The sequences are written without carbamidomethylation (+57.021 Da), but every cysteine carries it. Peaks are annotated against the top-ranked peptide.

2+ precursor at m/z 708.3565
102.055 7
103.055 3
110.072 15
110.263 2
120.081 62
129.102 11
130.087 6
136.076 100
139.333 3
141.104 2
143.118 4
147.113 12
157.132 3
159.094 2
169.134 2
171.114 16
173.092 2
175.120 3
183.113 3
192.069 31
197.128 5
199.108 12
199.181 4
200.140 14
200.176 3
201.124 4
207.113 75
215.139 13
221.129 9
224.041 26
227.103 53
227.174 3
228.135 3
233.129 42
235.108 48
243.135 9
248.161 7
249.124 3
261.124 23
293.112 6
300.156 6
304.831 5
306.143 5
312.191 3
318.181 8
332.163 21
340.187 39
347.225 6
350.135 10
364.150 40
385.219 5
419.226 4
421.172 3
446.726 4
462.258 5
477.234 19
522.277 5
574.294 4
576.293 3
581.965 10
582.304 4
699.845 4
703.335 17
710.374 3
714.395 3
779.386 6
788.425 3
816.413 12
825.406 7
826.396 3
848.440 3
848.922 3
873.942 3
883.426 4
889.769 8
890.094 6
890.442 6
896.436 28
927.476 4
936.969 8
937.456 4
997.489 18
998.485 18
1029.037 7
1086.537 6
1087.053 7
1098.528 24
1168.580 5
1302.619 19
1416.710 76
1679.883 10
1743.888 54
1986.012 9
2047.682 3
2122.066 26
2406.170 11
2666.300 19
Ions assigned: F immonium = 120.08; y1-H2O = 129.10; y1-NH3 = 130.09; a2 = 143.12; y1 = 147.11; b2 = 171.11; b3 = 318.18; y3 = 347.23; b4 = 419.23; y4 = 462.26; p-NH3 2+ = 699.85; y6 = 710.37; y7 = 825.41; y8 = 896.44; y9 = 997.49; y9 iso1 = 998.49; y10 = 1098.53; y12 = 1302.62
Sequence: IGFTTADTFDSLK (prob. 99%)
PTMs: none | Chemical formula: C64H98N14O22 | Theoretical neutral mass: 1414.6980 Da | Precursor error: +0.3 ppm | Intensity explained: 20%

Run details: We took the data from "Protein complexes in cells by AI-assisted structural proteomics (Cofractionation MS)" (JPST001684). Source organism: Bacillus subtilis subsp. subtilis str. 168. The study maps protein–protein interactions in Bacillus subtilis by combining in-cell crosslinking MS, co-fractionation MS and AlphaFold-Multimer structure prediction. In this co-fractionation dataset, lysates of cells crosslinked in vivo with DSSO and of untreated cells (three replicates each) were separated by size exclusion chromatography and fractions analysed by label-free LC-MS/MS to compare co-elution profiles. Conditions of this sample: strain: 168. Enzyme: trypsin. Measured on Q Exactive.